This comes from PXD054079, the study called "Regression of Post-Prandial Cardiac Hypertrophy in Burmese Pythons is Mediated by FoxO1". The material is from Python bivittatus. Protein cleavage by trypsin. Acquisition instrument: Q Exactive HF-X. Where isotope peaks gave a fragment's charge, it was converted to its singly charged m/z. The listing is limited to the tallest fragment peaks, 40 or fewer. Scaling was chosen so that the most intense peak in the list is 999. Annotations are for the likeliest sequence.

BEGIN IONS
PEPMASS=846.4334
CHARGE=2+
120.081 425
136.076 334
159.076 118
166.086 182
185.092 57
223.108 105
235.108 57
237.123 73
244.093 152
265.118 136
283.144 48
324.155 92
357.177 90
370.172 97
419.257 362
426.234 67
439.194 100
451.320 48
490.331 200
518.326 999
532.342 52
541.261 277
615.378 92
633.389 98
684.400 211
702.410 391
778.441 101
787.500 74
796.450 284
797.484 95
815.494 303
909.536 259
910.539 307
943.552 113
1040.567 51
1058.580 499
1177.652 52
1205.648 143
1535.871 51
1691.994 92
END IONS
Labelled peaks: 166.086 y1, 223.108 y2, 324.155 y3, 419.257 b1, 518.326 b2, 615.378 b3, 702.410 b4, 815.494 b5, 943.552 b6, 1058.580 b7, 1205.648 b8, 684.400 b4-H2O, 797.484 b5-H2O, 1040.567 b7-H2O, 490.331 a2, 787.500 a5, 1177.652 a8, 159.076 int. TG, 185.092 int. PS, 237.123 int. YT-CO, 244.093 int. QD, 265.118 int. YT, 357.177 int. LQD, 426.234 int. PSLQ, 541.261 int. PSLQD, 120.081 F immonium, 136.076 Y immonium
Best hit: [TMTpro]-NVPSLQDFYTGF (99%)
Mods: a TMTpro tag on the N-terminus | Theoretical neutral mass: 1690.8527 Da | Bonds covered: 11 of 11 | Protein: Laminin subunit alpha-5 (LOC103055002, A0A9F2R8Z5) | Observed mass: 1690.852 Da | Order not fixed by the main ion series: none